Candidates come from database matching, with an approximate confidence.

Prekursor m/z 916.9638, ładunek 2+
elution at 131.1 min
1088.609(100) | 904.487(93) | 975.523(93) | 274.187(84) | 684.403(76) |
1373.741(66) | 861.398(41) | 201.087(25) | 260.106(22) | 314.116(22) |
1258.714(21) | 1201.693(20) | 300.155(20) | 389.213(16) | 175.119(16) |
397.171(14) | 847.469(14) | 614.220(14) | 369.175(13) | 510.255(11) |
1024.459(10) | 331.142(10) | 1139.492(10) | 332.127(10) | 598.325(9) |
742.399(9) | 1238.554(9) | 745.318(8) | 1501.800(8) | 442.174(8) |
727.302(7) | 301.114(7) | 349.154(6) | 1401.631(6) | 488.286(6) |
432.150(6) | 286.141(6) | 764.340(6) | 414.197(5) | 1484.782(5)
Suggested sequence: EAMQN[Deamidated]GILAGYPVVDVR
Estimated confidence: almost certain, 99%
Mods: deamidation on N5
Monoisotopic mass: 1831.9138 Da
Mass error: -0.4 ppm
Matched intensity: 83%
Bonds covered: 14 of 16
Protein: Elongation factor G (fusA, O66428)
Residues: 550-566
Order not shown by the fragments: E1-A2, P12-V13
Fragment matches:
175.119 → y_1
201.087 → b_2
260.106 → MQ internal
274.187 → y_2
286.141 → N[Deamidated]GI internal
301.114 → QN[Deamidated]G internal
314.116 → b_3-H2O
331.142 → AMQ internal
332.127 → b_3
389.213 → y_3
414.197 → QN[Deamidated]GI internal
442.174 → b_4-H2O
488.286 → y_4
614.220 → b_6-H2O
684.403 → y_6
727.302 → b_7-H2O
742.399 → y_14-H2O++
745.318 → b_7
847.469 → y_7
904.487 → y_8
975.523 → y_9
1088.609 → y_10
1201.693 → y_11
1258.714 → y_12
1373.741 → y_13
1484.782 → y_14-NH3
1501.800 → y_14

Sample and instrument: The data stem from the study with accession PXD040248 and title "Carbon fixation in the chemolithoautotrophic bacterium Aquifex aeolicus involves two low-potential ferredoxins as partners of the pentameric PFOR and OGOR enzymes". Material from Aquifex aeolicus was analysed. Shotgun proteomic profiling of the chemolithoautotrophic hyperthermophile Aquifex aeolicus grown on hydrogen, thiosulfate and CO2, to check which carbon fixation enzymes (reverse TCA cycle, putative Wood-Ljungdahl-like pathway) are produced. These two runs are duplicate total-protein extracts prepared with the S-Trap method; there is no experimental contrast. Sample details: strain: VF5; material: cells; medium: SME mineral medium with thiosulfate under H2/CO2; time: late exponential phase; extract: total protein extract (5% SDS), S-Trap digestion. The proteins were cleaved with trypsin. Data were collected with HCD fragmentation on Q Exactive.